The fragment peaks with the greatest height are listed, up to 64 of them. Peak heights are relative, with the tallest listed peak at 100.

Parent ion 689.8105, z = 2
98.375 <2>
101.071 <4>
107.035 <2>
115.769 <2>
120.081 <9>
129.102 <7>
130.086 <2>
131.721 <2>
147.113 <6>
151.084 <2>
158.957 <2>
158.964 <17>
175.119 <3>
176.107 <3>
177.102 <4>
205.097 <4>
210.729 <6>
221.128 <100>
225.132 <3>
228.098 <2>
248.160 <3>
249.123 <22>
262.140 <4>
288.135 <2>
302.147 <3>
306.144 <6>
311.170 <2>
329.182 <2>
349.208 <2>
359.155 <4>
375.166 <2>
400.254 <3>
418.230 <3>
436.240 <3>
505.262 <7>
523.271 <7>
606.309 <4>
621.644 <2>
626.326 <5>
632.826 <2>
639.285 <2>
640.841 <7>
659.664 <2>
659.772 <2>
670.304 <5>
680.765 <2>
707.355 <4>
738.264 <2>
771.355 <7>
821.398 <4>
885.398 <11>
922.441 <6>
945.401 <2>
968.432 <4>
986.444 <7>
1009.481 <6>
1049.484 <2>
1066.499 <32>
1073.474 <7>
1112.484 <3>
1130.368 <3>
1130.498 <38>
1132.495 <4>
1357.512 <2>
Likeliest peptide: TFGSTNTM[Oxidation]SSTTK (prob. 99%)
Precursor error: -1.3 ppm; Bonds covered: 12 of 12; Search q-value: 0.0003; Protein: Small ribosomal subunit protein uS5 (rps5p, A0A060HQ02); Residues: 181-193
Ions assigned:
mz,ion
120.081,immonium F
129.102,y1-H2O
130.086,y1-NH3
147.113,y1
177.102,int. FG-CO
205.097,int. FG
221.128,a2
248.160,y2
249.123,b2
288.135,b3-H2O
306.144,b3
349.208,y3
375.166,b4-H2O
418.230,y4-H2O
436.240,y4
505.262,y5-H2O
523.271,y5
606.309,y6-CH4SO
639.285,y12++
670.304,y6
707.355,y7-CH4SO
771.355,y7
821.398,y8-CH4SO
885.398,y8
922.441,y9-CH4SO
968.432,y9-H2O
986.444,y9
1009.481,y10-CH4SO
1066.499,y11-CH4SO
1073.474,y10
1112.484,y11-H2O
1130.498,y11

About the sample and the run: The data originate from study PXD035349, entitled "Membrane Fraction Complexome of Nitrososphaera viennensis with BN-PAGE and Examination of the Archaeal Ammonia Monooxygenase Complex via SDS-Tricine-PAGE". Sample species: Nitrososphaera viennensis EN76. Peptides were produced with trypsin as the protease. What were the spectra measured on? Q Exactive HF. The software merged each recognised isotope cluster into one peak at charge 1.